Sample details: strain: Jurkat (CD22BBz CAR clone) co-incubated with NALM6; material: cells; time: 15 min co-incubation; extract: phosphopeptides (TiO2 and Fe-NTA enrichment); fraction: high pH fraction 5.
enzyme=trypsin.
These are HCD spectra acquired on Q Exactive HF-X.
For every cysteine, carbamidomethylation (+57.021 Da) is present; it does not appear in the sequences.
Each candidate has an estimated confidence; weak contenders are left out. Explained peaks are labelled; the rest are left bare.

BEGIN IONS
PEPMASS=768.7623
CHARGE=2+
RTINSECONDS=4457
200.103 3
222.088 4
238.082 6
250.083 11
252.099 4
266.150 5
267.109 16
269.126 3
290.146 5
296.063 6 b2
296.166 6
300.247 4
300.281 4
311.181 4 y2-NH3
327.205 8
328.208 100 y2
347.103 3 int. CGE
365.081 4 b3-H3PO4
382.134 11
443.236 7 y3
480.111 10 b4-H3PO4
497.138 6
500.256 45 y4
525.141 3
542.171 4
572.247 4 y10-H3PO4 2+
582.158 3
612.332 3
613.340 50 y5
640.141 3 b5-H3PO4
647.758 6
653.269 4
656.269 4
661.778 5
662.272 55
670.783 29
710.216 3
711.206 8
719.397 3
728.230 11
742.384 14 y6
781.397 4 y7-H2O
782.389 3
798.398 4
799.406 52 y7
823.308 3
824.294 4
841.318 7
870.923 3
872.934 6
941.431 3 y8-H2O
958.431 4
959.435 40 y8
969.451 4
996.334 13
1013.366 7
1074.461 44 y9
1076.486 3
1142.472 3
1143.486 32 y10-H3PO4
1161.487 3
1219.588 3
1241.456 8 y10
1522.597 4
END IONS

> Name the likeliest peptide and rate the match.
S(+79.97)QS(+79.97)DCGELGDFR(+6.02)
Probability: 99%